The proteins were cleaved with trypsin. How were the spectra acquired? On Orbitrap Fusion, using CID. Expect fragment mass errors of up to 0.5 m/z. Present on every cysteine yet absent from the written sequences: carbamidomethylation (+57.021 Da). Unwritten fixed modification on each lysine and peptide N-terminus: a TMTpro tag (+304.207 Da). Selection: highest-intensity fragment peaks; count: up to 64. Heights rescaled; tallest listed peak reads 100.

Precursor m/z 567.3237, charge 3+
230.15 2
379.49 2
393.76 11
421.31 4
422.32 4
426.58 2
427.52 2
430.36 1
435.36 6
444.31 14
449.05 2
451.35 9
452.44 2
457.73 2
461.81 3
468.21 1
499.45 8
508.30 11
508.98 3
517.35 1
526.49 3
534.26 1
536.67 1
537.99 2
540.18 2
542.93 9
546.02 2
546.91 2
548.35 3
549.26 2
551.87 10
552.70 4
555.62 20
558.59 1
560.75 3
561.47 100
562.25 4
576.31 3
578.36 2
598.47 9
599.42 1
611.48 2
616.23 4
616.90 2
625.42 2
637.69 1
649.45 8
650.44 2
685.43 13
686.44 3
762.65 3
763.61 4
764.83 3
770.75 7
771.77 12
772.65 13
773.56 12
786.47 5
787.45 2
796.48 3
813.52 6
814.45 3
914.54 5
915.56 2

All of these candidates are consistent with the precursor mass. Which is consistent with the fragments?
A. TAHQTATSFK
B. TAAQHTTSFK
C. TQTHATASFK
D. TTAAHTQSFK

Pick D, TTAAHTQSFK. Count of matched b and y ions: 11 for A, 13 for B, 9 for C and 16 for D.

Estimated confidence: high
Assigned peaks: 451.35 [y1]; 598.47 [y2]; 685.43 [y3]; 813.52 [y4]; 914.54 [y5]; 526.49 [y6^2+]; 649.45 [b4]; 786.47 [b5]; 393.76 [b5^2+]; 444.31 [b6^2+]; 508.30 [b7^2+]; 551.87 [b8^2+]; 796.48 [y4-NH3]; 435.36 [b6-H2O^2+]; 499.45 [b7-H2O^2+]; 542.93 [b8-H2O^2+]; 561.47 [p-H2O^3+]; 452.44 [y1 13C]; 599.42 [y2 13C]; 650.44 [b4 13C]; 686.44 [y3 13C]; 787.45 [b5 13C]; 814.45 [y4 13C]; 915.56 [y5 13C]